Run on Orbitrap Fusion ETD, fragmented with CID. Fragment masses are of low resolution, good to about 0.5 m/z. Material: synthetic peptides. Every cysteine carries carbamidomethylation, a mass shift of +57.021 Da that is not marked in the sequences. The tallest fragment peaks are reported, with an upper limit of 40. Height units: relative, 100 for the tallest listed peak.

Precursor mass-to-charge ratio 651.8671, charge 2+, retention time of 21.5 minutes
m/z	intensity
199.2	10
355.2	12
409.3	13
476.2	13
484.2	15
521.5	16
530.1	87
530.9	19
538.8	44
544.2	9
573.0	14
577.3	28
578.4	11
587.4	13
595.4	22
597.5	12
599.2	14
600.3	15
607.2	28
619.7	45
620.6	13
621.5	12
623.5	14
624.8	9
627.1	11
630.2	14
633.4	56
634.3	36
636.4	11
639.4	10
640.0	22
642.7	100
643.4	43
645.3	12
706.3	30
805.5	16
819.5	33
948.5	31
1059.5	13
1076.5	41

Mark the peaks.
476.2 y4 | 577.3 y5 +T | 706.3 y6 +E | 819.5 y7 +L | 948.5 y8 +E | 1076.5 y9 +Q | 538.8 y9++ | 595.4 y10++ +I | 355.2 b3 +LIQ | 484.2 b4 +E | 597.5 b5 +L | 1059.5 y9-NH3 | 199.2 a2 | 642.7 precursor-H2O++ | 578.4 y5 13C

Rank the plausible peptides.
LIQELETSNKK [confident, 99%]

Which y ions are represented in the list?
y4, y5, y6, y7, y8, y9 and y10.

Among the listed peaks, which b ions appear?
b3, b4 and b5.